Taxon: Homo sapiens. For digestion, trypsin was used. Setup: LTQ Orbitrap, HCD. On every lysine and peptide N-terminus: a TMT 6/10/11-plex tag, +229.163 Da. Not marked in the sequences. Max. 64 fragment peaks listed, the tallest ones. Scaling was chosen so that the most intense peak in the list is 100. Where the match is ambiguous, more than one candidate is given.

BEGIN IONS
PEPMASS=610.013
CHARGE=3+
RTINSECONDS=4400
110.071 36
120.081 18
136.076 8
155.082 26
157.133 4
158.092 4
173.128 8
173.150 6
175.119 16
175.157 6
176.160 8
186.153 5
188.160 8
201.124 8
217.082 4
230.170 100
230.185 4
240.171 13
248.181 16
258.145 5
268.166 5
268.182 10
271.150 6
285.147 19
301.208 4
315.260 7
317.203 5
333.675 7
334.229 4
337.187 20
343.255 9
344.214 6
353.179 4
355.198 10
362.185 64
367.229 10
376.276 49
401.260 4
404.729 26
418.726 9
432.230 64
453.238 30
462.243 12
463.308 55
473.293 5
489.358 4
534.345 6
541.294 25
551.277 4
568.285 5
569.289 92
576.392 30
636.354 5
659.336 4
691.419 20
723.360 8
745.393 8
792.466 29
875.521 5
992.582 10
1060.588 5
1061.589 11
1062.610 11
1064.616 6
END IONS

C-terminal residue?
It is lysine (K).

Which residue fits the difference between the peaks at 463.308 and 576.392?
It works out to 113.084, which fits leucine or isoleucine (L/I) (residue mass 113.084).

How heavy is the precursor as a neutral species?
Neutral mass = 3 × (m/z − 1.00728) = 1827.017 Da.

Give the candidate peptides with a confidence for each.
SDHPGISITDLSK 0.99

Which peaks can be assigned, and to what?
imm H at 110.071 | PG internal at 155.082 | IS-CO internal at 173.128 | IS internal at 201.124 | TD internal at 217.082 | whole tag at 230.170 | GIS internal at 258.145 | PGI internal at 268.166 | b3++ at 285.147 | b1 at 317.203 | b4++ at 333.675 | b5-H2O++ at 353.179 | PGIS internal at 355.198 | b5++ at 362.185 | y1 at 376.276 | b6++ at 418.726 | b2 at 432.230 | b7-H2O++ at 453.238 | b7++ at 462.243 | y2 at 463.308 | a3 at 541.294 | b3-H2O at 551.277 | b3 at 569.289 | y3 at 576.392 | y4 at 691.419 | b5 at 723.360 | y5 at 792.466 | y7 at 992.582

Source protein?
FACT complex subunit SSRP1 (SSRP1, Q08945), residues 567 to 579.